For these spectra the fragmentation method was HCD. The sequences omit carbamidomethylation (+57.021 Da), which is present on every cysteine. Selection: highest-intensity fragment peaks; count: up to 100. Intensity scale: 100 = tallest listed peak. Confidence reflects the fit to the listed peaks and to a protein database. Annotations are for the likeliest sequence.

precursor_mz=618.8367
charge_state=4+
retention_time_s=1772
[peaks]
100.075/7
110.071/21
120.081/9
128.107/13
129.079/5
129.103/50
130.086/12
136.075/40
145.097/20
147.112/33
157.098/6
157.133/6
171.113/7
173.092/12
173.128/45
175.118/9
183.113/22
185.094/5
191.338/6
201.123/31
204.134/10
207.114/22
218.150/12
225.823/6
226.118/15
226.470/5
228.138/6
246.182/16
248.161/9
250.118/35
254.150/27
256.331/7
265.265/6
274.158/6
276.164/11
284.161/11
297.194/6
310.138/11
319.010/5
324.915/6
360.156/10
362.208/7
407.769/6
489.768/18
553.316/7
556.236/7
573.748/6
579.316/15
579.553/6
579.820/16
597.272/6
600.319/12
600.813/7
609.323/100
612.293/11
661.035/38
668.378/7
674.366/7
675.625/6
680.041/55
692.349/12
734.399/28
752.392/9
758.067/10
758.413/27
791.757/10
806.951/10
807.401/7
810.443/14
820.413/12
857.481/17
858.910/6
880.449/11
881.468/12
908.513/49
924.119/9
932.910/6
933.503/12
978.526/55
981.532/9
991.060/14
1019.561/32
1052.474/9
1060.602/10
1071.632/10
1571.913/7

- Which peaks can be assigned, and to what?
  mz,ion
147.112,y1 +K
248.161,y2 +T
362.208,y3 +N
810.443,y7
881.468,y8 +A
978.526,y9 +P
489.768,y9++
806.951,y15++
857.481,y16++ +T
991.060,y19++ +PGL
661.035,y19+++
1019.561,y20++ +G
680.041,y20+++
734.399,y21+++ +Y
758.067,y22+++ +A
791.757,y23+++ +T
201.123,b2 +VT
129.103,y1-H2O
130.086,y1-NH3
173.092,y3-NH3++
692.349,y6-NH3
933.503,y18-H2O++
183.113,b2-H2O
254.150,b3-H2O
173.128,a2
157.098,internal GV
171.113,internal GL
297.194,internal KPA
110.071,imm H
120.081,imm F
136.075,imm Y

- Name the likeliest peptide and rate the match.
  VTAYGPGLTHGVVNKPATFTVNTK (99%)

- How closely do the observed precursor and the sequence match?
  The error is +0.2 ppm, given a calculated m/z of 618.8366.

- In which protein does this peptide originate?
  Filamin-A (FLNA, P21333), residues 1868 to 1891.

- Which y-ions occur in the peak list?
  y1, y2, y3, y7, y8, y9, y15, y16, y19, y20, y21, y22 and y23.